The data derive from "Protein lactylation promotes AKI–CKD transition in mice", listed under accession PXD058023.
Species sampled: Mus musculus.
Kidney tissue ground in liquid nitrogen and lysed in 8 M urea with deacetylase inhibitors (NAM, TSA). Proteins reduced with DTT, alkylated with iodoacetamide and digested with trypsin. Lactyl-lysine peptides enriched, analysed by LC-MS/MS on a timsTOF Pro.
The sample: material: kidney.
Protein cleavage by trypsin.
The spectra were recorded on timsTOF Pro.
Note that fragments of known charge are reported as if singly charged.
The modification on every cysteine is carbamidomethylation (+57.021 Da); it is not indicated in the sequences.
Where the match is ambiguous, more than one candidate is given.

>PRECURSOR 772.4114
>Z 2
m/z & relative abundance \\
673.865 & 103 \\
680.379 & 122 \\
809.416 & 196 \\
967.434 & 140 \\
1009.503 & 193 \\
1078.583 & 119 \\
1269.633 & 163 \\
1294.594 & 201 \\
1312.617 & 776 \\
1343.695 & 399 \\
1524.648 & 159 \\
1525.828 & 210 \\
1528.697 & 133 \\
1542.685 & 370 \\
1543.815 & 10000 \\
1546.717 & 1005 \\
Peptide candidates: {"TVQHK(hib)EAEFLQK": "40%", "other": "60%"}
Precursor neutral mass: 1542.808 Da
Fragment ions: [(680.379, "b5+"), (809.416, "b6+"), (1009.503, "b8+"), (1078.583, "y8+"), (1269.633, "b10+"), (1343.695, "y10+"), (1543.815, "parent+")]